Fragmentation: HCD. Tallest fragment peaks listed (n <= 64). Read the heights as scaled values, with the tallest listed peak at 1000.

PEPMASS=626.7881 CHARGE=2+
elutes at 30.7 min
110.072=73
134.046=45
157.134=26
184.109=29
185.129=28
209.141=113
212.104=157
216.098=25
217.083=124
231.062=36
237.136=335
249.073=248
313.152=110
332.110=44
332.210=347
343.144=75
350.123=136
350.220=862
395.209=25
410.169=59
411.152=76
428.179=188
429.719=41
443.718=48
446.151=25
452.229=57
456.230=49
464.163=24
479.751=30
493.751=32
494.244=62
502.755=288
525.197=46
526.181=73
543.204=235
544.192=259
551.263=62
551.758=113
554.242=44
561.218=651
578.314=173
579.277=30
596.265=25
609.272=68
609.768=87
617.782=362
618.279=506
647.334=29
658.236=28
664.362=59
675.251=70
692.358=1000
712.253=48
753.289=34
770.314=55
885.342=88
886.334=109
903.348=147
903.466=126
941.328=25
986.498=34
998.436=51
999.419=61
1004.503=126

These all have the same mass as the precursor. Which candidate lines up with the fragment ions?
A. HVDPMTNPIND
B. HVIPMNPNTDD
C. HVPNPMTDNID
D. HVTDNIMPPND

Answer: B
Per candidate, the matched b and y ions number 2 for A, 14 for B, 2 for C and 2 for D.

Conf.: firm, 99%
Annotation:
| m/z | ion |
|---|---|
| 110.072 | Imm-H |
| 134.046 | y1 |
| 184.109 | internal NP-CO |
| 209.141 | a2 |
| 212.104 | internal NP |
| 216.098 | internal NT |
| 217.083 | internal TD |
| 231.062 | y2-H2O |
| 237.136 | b2 |
| 249.073 | y2 |
| 313.152 | internal PNT |
| 332.110 | y3-H2O |
| 332.210 | b3-H2O |
| 343.144 | internal PMN |
| 350.123 | y3 |
| 350.220 | b3 |
| 395.209 | b7++ |
| 428.179 | internal PNTD |
| 443.718 | b8-NH3++ |
| 446.151 | y4-H2O |
| 452.229 | b8++ |
| 456.230 | internal IPMN |
| 464.163 | y4 |
| 493.751 | b9-H2O++ |
| 494.244 | b9-NH3++ |
| 502.755 | b9++ |
| 543.204 | y5-H2O |
| 544.192 | y5-NH3 |
| 551.263 | b10-H2O++ |
| 551.758 | b10-NH3++ |
| 554.242 | internal PMNPN |
| 561.218 | y5 |
| 578.314 | b5 |
| 617.782 | prec-H2O++ |
| 618.279 | prec-NH3++ |
| 658.236 | y6-NH3 |
| 664.362 | a6 |
| 692.358 | b6 |
| 885.342 | y8-H2O |
| 886.334 | y8-NH3 |
| 903.348 | y8 |
| 986.498 | b9-H2O |
| 998.436 | y9-H2O |
| 999.419 | y9-NH3 |
| 1004.503 | b9 |